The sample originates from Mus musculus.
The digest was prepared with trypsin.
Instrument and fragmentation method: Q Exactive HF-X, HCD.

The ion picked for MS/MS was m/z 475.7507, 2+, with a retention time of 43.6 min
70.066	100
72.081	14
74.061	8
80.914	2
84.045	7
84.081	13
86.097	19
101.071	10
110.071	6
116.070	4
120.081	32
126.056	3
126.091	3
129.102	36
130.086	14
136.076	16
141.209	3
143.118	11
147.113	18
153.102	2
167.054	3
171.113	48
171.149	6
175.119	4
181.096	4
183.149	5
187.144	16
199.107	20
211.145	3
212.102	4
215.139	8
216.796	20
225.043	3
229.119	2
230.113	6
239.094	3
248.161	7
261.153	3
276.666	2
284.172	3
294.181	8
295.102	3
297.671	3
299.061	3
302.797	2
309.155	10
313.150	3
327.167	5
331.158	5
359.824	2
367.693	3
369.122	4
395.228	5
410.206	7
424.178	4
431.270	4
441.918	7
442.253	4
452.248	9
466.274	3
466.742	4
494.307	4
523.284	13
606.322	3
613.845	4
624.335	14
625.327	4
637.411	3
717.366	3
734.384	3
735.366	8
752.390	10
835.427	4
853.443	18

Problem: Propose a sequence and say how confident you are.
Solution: PTQTAGTFK
Confidence: 0.99

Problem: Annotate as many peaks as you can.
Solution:
mz,ion
70.066,imm P
171.113,a(2)
129.102,y(1)-H2O
120.081,imm F
199.107,b(2)
853.443,y(8)
147.113,y(1)
130.086,y(1)-NH3
624.335,y(6)
84.081,imm K-NH3
523.284,y(5)
101.071,imm Q
309.155,b(3)-H2O
752.390,y(7)
452.248,y(4)
294.181,y(2)
735.366,y(7)-NH3
74.061,imm T
410.206,b(4)-H2O
84.045,imm Q-NH3
230.113,internal TQ
395.228,y(3)
327.167,b(3)
331.158,internal TQT
835.427,y(8)-H2O
181.096,b(2)-H2O
466.742,precursor-H2O++
212.102,internal TQ-H2O
313.150,internal TQT-H2O
734.384,y(7)-H2O
606.322,y(6)-H2O
367.693,y(7)-H2O++

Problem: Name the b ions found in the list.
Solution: b2 and b3.

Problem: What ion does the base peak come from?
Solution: m/z: 70.066 | Ion: imm P | Description: the immonium ion of proline